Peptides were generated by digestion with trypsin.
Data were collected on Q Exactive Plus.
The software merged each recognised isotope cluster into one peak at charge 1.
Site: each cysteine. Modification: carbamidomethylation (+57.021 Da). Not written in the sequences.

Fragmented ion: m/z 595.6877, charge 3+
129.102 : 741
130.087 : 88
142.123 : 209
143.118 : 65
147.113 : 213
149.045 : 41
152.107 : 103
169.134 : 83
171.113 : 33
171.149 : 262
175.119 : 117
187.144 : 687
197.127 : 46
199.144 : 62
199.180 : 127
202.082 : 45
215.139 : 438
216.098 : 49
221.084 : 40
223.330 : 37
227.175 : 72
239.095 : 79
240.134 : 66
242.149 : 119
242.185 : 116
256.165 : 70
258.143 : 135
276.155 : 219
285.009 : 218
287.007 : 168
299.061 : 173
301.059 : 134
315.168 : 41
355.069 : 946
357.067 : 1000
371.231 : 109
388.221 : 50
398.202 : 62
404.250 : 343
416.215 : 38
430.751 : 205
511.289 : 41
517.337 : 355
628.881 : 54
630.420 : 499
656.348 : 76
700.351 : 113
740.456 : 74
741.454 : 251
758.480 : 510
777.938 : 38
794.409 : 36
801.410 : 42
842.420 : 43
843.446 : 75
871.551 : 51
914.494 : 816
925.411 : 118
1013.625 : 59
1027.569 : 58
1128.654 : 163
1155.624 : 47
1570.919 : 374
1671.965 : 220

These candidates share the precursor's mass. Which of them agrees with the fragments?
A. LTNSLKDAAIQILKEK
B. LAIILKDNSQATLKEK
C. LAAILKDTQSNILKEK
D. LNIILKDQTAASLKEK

A, LTNSLKDAAIQILKEK. Totals of matched b and y ions: 18 for A, 5 for B, 8 for C and 5 for D.

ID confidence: secure
Interpreted peaks:
mz,ion
129.10,y1-H2O
130.09,y1-NH3
147.11,y1
187.14,a2
197.13,b2-H2O
199.18,int(IL-CO)
202.08,int(NS)
215.14,b2
216.10,int(TN)
227.18,int(IL)
242.15,int(IQ)
242.19,int(LK)
256.17,int(AAI)
258.14,y2-H2O
276.16,y2
315.17,int(NSL)
371.23,y6-NH3 2+
388.22,a4
398.20,b4-H2O
404.25,y3
416.22,b4
511.29,b5-H2O
517.34,y4
628.88,y11 2+
630.42,y5
740.46,y6-H2O
741.45,y6-NH3
758.48,y6
843.45,b8
871.55,y7
914.49,b9
1013.63,y9
1027.57,b10
1128.65,y10
1155.62,b11
1570.92,y14
1671.97,y15